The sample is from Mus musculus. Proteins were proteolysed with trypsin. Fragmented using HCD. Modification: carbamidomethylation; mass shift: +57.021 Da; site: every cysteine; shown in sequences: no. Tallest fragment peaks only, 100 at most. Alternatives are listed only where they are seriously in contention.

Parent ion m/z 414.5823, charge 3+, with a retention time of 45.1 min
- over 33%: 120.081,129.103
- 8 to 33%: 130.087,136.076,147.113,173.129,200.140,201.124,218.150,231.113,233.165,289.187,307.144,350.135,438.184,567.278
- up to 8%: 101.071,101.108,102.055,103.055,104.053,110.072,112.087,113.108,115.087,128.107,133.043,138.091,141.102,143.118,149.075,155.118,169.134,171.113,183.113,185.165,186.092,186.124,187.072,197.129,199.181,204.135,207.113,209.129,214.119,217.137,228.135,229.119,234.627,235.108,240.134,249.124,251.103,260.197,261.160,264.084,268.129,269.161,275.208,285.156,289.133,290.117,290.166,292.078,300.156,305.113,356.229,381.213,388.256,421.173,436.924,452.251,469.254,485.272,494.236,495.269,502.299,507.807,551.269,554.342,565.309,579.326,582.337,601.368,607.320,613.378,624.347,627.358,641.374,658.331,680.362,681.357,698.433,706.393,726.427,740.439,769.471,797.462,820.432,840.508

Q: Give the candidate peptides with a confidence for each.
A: NLSRGLVNVAAK (very high)

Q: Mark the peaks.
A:
101.108	imm. K
112.087	imm. R-NH3
129.103	y1-H2O
130.087	y1-NH3
147.113	y1
200.140	a2
201.124	y2-NH3
218.150	y2
228.135	b2
285.156	int NVA
289.187	y3
388.256	y4
485.272	y5-NH3
502.299	y5
507.807	y10^2
601.368	y6
613.378	a6
624.347	b6-NH3
641.374	b6
740.439	b7